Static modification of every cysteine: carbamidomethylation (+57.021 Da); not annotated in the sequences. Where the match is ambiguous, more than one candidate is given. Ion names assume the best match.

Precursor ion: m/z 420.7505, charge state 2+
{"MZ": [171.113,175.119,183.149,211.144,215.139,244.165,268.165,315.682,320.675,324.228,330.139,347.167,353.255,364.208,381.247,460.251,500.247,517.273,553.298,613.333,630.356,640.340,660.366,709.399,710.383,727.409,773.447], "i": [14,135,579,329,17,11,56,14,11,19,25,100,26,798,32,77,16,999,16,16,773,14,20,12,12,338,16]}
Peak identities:
| m/z | ion |
|---|---|
| 175.12 | y1 +R |
| 347.17 | y3 +GD |
| 460.25 | y4 +L |
| 517.27 | y5 +G |
| 630.36 | y6 +L |
| 315.68 | y6 2+ |
| 727.41 | y7 +P |
| 364.21 | y7 2+ |
| 211.14 | b2 +LP |
| 324.23 | b3 +L |
| 381.25 | b4 +G |
| 330.14 | y3-NH3 |
| 500.25 | y5-NH3 |
| 613.33 | y6-NH3 |
| 709.40 | y7-H2O |
| 710.38 | y7-NH3 |
| 183.15 | a2 |
| 353.26 | a4 |
| 171.11 | internal LG |
| 268.17 | internal PLG |
| 553.30 | internal PLGLGD |
Putative peptide: LPLGLGDR
Estimated confidence: 99%
Competing matches: -
Explained intensity: 98%
Backbone bonds with an ion: 6 of 7
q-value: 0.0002
Source protein: 3-dehydroquinate synthase homolog (aq_1922, O67751)
Species: Aquifex aeolicus
Measured neutral mass: 839.486 Da
Specificity: one end was not made by the enzyme

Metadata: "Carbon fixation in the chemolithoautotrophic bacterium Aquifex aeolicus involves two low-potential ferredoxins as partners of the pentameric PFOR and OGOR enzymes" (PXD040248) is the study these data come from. The specimen is from Aquifex aeolicus. Conditions of this sample: strain: VF5; material: cells; medium: SME mineral medium with thiosulfate under H2/CO2; time: late exponential phase; extract: total protein extract (5% SDS), S-Trap digestion. The protease used was trypsin. Precursors were fragmented using HCD; instrument: Q Exactive.